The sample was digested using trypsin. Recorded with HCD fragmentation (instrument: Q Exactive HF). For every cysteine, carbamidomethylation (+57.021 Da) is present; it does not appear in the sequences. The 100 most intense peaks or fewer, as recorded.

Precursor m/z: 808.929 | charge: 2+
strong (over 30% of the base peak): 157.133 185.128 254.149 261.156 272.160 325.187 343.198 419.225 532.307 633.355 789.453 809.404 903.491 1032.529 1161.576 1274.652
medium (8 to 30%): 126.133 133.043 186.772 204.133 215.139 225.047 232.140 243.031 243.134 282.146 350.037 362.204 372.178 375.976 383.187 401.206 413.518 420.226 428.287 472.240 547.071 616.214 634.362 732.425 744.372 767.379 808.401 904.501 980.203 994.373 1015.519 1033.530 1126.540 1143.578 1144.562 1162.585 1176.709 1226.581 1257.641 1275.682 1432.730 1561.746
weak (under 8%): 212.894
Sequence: AISALEENGVTIGTGGK (almost certain, 99%)
Modified residues: none | Chemical formula: C68H117N19O26 | Theoretical neutral mass: 1615.8417 Da | Share of listed intensity explained: 74% | Cleavages seen: 14 of 16 | Order not shown by the fragments: A1-I2, G16-K17
What each peak is:
| m/z | ion |
|---|---|
| 204.133 | y2 |
| 261.156 | y3 |
| 362.204 | y4 |
| 419.225 | y5 |
| 532.307 | y6 |
| 633.355 | y7 |
| 732.425 | y8 |
| 789.453 | y9 |
| 903.491 | y10 |
| 1032.529 | y11 |
| 1161.576 | y12 |
| 1274.652 | y13 |
| 1432.730 | y15 |
| 185.128 | b2 |
| 272.160 | b3 |
| 343.198 | b4 |
| 1257.641 | y13-NH3 |
| 254.149 | b3-H2O |
| 325.187 | b4-H2O |
| 157.133 | a2 |
| 215.139 | int TI |
| 243.134 | int LE |
| 372.178 | int LEE |
| 401.206 | int SALE |
| 420.226 | y5 isotope |
| 634.362 | y7 isotope |
| 904.501 | y10 isotope |
| 1033.530 | y11 isotope |
| 1162.585 | y12 isotope |